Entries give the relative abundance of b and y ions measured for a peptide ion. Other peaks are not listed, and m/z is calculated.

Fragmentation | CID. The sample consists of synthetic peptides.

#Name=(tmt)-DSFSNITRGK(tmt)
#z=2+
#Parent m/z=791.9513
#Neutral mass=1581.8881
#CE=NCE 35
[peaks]
345.197 : 6% (b1+)
376.276 : 4% (y1+)
432.229 : 3% (b2+)
433.297 : 6% (y2+)
502.806 : 2% (y7++)
575.806 : 3% (b8++)
579.298 : 3% (b3+)
589.398 : 1% (y3+)
604.317 : 5% (b9++)
619.856 : 100% (y9++)
690.446 : 4% (y4+)
780.373 : 2% (b5+)
803.530 : 2% (y5+)
893.457 : 2% (b6+)
994.504 : 1% (b7+)
1004.605 : 3% (y7+)
1150.605 : 2% (b8+)
1151.673 : 4% (y8+)
1207.627 : 2% (b9+)
1238.705 : 8% (y9+)

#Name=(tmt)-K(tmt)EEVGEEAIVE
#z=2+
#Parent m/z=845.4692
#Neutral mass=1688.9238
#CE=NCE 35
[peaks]
501.305 : 1% (b5++)
565.827 : 9% (b6++)
630.348 : 20% (b7++)
665.866 : 100% (b8++)
716.471 : 2% (b2+)
722.408 : 62% (b9++)
771.943 : 36% (b10++)
944.582 : 2% (b4+)
1130.646 : 1% (b6+)
1259.688 : 1% (b7+)
1330.725 : 5% (b8+)
1443.810 : 2% (b9+)

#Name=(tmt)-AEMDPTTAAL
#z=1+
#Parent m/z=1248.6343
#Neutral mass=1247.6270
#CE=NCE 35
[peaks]
430.250 : 6% (b2+)
561.290 : 6% (b3+)
573.324 : 1% (y6+)
676.317 : 100% (b4+)
773.370 : 1% (b5+)
874.418 : 5% (b6+)
975.465 : 9% (b7+)
1046.503 : 27% (b8+)
1117.540 : 37% (b9+)

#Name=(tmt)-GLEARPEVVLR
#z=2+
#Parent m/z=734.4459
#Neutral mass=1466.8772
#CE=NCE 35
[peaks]
287.192 : 9% (b1+)
288.203 : 4% (y2+)
387.271 : 2% (y3+)
400.276 : 16% (b2+)
470.290 : 18% (y8++)
486.340 : 44% (y4+)
491.780 : 13% (b7++)
529.318 : 60% (b3+)
534.812 : 5% (y9++)
541.314 : 9% (b8++)
590.848 : 18% (b9++)
600.355 : 9% (b4+)
615.382 : 5% (y5+)
647.390 : 38% (b10++)
712.435 : 100% (y6+)
756.457 : 22% (b5+)
853.509 : 4% (b6+)
868.536 : 2% (y7+)
939.573 : 35% (y8+)
982.552 : 42% (b7+)
1081.620 : 4% (b8+)
1180.689 : 9% (b9+)
1181.700 : 4% (y10+)
1293.773 : 47% (b10+)